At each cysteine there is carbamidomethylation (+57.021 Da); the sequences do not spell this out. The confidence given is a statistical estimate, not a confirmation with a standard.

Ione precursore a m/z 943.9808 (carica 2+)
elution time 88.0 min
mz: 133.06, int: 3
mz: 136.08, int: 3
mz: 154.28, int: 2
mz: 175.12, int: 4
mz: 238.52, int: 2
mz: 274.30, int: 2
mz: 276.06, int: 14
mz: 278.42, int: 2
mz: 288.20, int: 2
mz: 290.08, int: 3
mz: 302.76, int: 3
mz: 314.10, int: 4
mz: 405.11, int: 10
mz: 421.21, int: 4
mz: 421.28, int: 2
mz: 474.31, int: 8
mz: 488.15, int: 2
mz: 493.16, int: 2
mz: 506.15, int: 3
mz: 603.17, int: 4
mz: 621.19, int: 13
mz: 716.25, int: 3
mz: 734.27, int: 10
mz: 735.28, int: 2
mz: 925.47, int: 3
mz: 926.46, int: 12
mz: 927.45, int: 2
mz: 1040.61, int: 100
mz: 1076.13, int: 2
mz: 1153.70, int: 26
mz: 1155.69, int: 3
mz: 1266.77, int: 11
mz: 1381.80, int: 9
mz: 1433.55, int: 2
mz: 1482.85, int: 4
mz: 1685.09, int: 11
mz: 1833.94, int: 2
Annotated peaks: y1 (175.12) | b2 (276.06) | internal-CE (290.08) | b3 (405.11) | y4 (474.31) | b4-H2O (488.15) | b4 (506.15) | b5-H2O (603.17) | b5 (621.19) | b6-H2O (716.25) | b6 (734.27) | y9 (1040.61) | y10 (1153.70) | y11 (1266.77) | y12 (1381.80) | y13 (1482.85)
Potential peptides: {"DCETDIIPNILESIVR": 0.99}
Modifications: only the fixed ones
Monoisotopic mass: 1885.9455 Da
Precursor mass error: +0.8 ppm
Matched intensity: 76%

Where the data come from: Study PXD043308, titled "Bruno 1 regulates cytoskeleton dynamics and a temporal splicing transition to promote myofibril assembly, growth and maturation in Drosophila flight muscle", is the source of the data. The sample analysed here came from Drosophila melanogaster. The sample: material: flight muscle. Digestion of the proteins employed trypsin. MS/MS on Q Exactive HF, fragmentation by HCD.